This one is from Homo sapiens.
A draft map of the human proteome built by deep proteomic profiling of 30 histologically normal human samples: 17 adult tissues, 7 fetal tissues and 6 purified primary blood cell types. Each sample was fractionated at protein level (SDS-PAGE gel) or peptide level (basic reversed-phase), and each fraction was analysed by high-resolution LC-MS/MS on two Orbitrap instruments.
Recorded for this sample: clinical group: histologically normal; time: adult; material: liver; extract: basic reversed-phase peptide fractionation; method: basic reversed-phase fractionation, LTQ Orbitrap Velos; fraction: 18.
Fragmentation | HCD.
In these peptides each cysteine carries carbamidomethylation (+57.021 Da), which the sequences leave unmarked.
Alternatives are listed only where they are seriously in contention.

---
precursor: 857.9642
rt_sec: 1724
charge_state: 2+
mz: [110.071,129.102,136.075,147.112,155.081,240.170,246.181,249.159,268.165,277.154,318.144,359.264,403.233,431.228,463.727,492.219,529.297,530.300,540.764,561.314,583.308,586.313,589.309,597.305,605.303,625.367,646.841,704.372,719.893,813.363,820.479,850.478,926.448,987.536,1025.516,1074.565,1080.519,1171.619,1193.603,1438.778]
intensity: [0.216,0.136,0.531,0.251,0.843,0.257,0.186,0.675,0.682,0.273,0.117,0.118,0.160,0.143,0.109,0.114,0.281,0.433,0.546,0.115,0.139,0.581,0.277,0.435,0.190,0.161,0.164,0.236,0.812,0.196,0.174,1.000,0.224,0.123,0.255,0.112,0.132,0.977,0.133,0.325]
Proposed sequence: IYPGLPSHPQHELVK
Probability: 0.99
Chemical formula: C80H123N21O21; Calculated monoisotopic mass: 1713.9202 Da; Share of listed intensity explained: 72%; Organism: Homo sapiens; Order not shown by the fragments: I1-Y2, P3-G4, P9-Q10, H11-E12
Interpreted peaks: 850.478 is y7+; 1171.619 is y10+; 155.081 is int(PG); 719.893 is y13++; 268.165 is int(PGL); 249.159 is a2+; 586.313 is y10++; 136.075 is immonium Y; 1438.778 is y13+; 589.309 is int(PGLPSH); 277.154 is b2+; 147.112 is y1+; 704.372 is int(PQHELV); 110.071 is immonium H; 605.303 is int(PQHEL); 246.181 is y2+; 625.367 is y5+; 403.233 is a4+; 431.228 is b4+; 129.102 is y1-H2O+; 987.536 is y8+; 359.264 is y3+; 318.144 is int(YPG); 492.219 is int(PQHE); 1074.565 is y9+